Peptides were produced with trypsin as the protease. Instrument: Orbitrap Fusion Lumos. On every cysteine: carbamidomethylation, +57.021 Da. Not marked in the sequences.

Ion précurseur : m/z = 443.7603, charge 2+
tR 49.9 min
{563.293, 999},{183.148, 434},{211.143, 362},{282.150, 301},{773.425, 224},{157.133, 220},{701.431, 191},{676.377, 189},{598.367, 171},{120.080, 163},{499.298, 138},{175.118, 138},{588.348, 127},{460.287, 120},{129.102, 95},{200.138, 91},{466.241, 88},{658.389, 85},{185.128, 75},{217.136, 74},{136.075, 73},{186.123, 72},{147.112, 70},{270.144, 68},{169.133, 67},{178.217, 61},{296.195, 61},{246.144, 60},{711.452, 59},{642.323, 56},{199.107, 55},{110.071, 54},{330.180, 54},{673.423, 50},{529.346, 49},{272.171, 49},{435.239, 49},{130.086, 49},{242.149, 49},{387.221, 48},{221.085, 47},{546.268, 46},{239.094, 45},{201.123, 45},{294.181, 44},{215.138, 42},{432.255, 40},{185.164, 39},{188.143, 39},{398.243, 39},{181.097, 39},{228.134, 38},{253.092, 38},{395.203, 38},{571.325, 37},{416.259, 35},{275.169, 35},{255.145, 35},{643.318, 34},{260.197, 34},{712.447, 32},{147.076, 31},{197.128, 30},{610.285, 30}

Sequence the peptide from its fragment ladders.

The neutral mass of the precursor (m/z 443.7603, 2+) is 885.506 Da.

We read the y series from the C-terminus, starting from water plus a proton (19.018):
y1 175.118: +156.100 = R
y3 395.203: +220.085 = a gap (could be G + Y, in either order)
y4 466.241: +71.038 = A
y5 563.293: +97.052 = P
y6 676.377: +113.084 = L/I
y7 773.425: +97.048 = P
Between the last y ion and the whole peptide (MH+): 113.09 = L/I

These singly charged ions give only part of the sequence: LPLPA[220.085]R. I and L are not distinguished.

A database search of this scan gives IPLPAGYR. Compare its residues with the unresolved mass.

GY accounts for the 220.085 gap (calc. 220.085).
Calculated mass 885.507 Da; observed 885.506 Da.

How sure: almost certain, 99%
Fragment annotation: 136.075 Imm-Y, 175.118 y1, 183.148 a2, 211.143 b2, 282.150 y5^2+, 330.180 y6-NH3^2+, 387.221 y7^2+, 395.203 y3, 466.241 y4, 546.268 y5-NH3, 563.293 y5, 676.377 y6, 773.425 y7